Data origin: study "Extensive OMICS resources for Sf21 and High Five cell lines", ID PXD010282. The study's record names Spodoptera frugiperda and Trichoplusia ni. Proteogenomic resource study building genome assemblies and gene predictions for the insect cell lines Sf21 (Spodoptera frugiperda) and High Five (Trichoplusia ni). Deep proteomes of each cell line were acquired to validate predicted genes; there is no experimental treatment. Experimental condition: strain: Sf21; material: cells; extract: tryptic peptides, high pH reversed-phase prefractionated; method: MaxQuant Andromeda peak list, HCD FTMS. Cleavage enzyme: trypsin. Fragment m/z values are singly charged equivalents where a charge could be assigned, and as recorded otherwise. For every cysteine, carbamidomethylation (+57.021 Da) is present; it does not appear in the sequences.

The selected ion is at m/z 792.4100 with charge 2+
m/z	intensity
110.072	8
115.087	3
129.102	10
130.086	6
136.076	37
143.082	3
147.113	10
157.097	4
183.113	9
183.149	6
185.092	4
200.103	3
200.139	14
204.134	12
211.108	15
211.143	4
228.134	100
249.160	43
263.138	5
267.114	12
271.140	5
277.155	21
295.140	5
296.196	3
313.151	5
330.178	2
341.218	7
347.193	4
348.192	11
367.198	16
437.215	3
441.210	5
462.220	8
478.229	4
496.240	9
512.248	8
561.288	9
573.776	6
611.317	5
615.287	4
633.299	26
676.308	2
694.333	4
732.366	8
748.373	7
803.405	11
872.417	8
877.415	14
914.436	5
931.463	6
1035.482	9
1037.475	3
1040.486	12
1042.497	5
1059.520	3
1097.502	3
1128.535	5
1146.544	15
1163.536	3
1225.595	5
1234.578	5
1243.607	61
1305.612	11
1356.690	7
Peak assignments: y1 +K (147.113), y2 +G (204.134), y3 +Y (367.198), y4 +E (496.240), y5 +H (633.299), y6 +V (732.366), y7 +A (803.405), y8 +Q (931.463), y9 +Q (1059.520), y10 +S (1146.544), y10^2 (573.776), y11 +P (1243.607), y12 +L (1356.690), b2 +LN (228.134), b3 +L (341.218), y1-18 (129.102), y1-17 (130.086), y4-18 (478.229), y5-18 (615.287), y8-17 (914.436), y9-17 (1042.497), y10-18 (1128.535), y11-18 (1225.595), b2-17 (211.108), a2 (200.139), internal-PS-28 (157.097), internal-LP-28 (183.149), internal-PS (185.092), internal-QA (200.103), internal-LP (211.143), internal-PSQ-18 (295.140), internal-PSQ (313.151), internal-AVHE (437.215), internal-PSQQ (441.210), internal-PSQQA (512.248), internal-PSQQAV (611.317), H immonium (110.072), Y immonium (136.076)
Proposed sequence: LNLPSQQAVHEYGK
Chance of being right: 99%
Mods: none
Chemical formula: C70H110N20O22
Calculated mass: 1582.8104 Da
Precursor error: -3.1 ppm
Bond coverage: 12 of 13
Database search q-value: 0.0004
Measured neutral mass: 1582.805 Da